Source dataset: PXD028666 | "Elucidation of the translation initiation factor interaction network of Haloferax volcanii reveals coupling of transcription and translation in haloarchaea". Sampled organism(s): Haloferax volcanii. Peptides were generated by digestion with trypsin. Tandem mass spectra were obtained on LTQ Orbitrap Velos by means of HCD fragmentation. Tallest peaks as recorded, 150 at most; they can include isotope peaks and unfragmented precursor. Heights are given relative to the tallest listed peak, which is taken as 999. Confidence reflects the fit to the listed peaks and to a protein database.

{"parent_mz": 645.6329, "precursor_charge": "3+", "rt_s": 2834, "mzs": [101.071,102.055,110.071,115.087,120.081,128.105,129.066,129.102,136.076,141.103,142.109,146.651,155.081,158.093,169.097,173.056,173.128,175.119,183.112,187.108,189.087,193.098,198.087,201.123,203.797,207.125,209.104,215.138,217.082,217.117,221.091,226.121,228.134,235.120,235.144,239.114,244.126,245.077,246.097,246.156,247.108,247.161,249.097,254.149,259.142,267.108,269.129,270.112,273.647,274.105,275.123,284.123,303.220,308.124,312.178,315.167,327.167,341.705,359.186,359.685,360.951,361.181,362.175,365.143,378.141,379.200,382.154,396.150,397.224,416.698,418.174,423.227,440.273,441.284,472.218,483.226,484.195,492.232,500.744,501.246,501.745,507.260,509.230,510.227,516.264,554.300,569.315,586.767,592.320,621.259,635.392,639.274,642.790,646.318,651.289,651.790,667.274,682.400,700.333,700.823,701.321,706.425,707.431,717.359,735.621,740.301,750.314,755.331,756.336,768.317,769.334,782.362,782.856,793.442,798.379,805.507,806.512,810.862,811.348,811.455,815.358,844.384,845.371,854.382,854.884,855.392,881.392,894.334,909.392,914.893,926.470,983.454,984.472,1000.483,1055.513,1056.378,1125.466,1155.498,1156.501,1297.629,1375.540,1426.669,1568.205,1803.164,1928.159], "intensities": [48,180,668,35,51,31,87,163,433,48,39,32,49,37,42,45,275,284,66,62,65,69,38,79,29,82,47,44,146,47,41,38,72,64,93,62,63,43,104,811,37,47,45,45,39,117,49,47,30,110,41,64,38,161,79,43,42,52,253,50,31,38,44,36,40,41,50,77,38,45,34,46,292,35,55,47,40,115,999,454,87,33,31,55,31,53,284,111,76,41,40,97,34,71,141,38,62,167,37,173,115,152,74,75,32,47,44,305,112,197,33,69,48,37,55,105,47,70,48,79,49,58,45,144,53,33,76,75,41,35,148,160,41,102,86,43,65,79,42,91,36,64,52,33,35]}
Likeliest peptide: AGVSGYVEGDPADAERDAR (99%)
PTMs: none
Elemental formula: C79H123N25O32
Calculated mass: 1933.8766 Da
Matched intensity: 43%
Bonds covered: 14 of 18
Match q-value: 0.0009
Measured neutral mass: 1933.877 Da
Specificity: one end was not made by the enzyme
Residues whose order the peaks leave open: A1-G2, G9-D10, P11-A12, A14-E15
Peak annotations: a2 = 101.071, imm(E) = 102.055, b2 = 129.066, imm(Y) = 136.076, y1-NH3 = 158.093, y1 = 175.119, b3 = 228.134, y2 = 246.156, y2 iso1 = 247.161, y4 2+ = 259.142, internal DPA = 284.123, internal SGY = 308.124, b4 = 315.167, y6 2+ = 359.186, y6 2+ iso1 = 359.685, y3 = 361.181, y7 2+ = 416.698, internal DAER = 472.218, y9-NH3 2+ = 492.232, y9 2+ = 500.744, y9 2+ iso1 = 501.246, y9 2+ iso2 = 501.745, y11 2+ = 586.767, y12 2+ = 651.289, y12 2+ iso1 = 651.790, y6-NH3 = 700.333, y13 2+ = 700.823, y13 2+ iso1 = 701.321, y6 = 717.359, y14 2+ = 782.362, y15 2+ = 810.862, y7-NH3 = 815.358, b17 2+ = 845.371, y16 2+ = 854.382, y16 2+ iso1 = 854.884, y16 2+ iso2 = 855.392, y9-NH3 = 983.454, y9 = 1000.483, y11-NH3 = 1155.498, y11-NH3 iso1 = 1156.501